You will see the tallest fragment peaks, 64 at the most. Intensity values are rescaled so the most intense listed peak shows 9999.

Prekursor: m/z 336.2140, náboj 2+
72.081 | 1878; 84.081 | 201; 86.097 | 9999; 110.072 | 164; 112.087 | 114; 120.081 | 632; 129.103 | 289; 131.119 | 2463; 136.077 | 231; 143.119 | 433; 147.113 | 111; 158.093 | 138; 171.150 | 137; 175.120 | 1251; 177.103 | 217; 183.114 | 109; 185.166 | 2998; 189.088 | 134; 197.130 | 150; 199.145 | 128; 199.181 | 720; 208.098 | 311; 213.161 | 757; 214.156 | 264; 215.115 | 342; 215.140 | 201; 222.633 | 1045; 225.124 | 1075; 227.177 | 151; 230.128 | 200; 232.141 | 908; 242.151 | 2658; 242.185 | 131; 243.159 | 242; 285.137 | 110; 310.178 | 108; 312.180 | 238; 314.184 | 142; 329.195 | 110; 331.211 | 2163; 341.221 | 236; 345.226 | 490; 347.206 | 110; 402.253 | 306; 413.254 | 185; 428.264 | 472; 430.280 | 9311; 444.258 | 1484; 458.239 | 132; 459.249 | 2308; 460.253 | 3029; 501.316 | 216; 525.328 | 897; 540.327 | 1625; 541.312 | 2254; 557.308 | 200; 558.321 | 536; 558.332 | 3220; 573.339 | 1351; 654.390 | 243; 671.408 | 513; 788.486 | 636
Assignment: AVAVGVR
Probability correct: 0.85
Formula: C29H54N10O8
Theoretical neutral mass: 670.4126 Da
Matched intensity: 30%
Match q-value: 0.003
Peak identities:
72.081 | 1878 = V immonium; 84.081 | 201 = unknown; 86.097 | 9999 = unknown; 110.072 | 164 = unknown; 112.087 | 114 = R-NH3 immonium; 120.081 | 632 = unknown; 129.103 | 289 = unknown; 131.119 | 2463 = unknown; 136.077 | 231 = unknown; 143.119 | 433 = a2; 147.113 | 111 = unknown; 158.093 | 138 = y1-NH3; 171.150 | 137 = unknown; 175.120 | 1251 = y1; 177.103 | 217 = unknown; 183.114 | 109 = unknown; 185.166 | 2998 = unknown; 189.088 | 134 = unknown; 197.130 | 150 = unknown; 199.145 | 128 = unknown; 199.181 | 720 = unknown; 208.098 | 311 = unknown; 213.161 | 757 = unknown; 214.156 | 264 = a3; 215.115 | 342 = unknown; 215.140 | 201 = unknown; 222.633 | 1045 = unknown; 225.124 | 1075 = unknown; 227.177 | 151 = unknown; 230.128 | 200 = unknown; 232.141 | 908 = unknown; 242.151 | 2658 = b3; 242.185 | 131 = unknown; 243.159 | 242 = unknown; 285.137 | 110 = unknown; 310.178 | 108 = unknown; 312.180 | 238 = unknown; 314.184 | 142 = y3-NH3; 329.195 | 110 = unknown; 331.211 | 2163 = y3; 341.221 | 236 = b4; 345.226 | 490 = unknown; 347.206 | 110 = unknown; 402.253 | 306 = unknown; 413.254 | 185 = y4-NH3; 428.264 | 472 = unknown; 430.280 | 9311 = y4; 444.258 | 1484 = unknown; 458.239 | 132 = unknown; 459.249 | 2308 = unknown; 460.253 | 3029 = unknown; 501.316 | 216 = y5; 525.328 | 897 = unknown; 540.327 | 1625 = unknown; 541.312 | 2254 = unknown; 557.308 | 200 = unknown; 558.321 | 536 = unknown; 558.332 | 3220 = unknown; 573.339 | 1351 = unknown; 654.390 | 243 = unknown; 671.408 | 513 = unknown; 788.486 | 636 = unknown

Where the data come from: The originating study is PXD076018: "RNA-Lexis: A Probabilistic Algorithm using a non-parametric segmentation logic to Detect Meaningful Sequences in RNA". The sample material stems from Homo sapiens. The proteins were cleaved with trypsin. Data acquired on Orbitrap Exploris 480. Note that fragments of known charge are reported as if singly charged.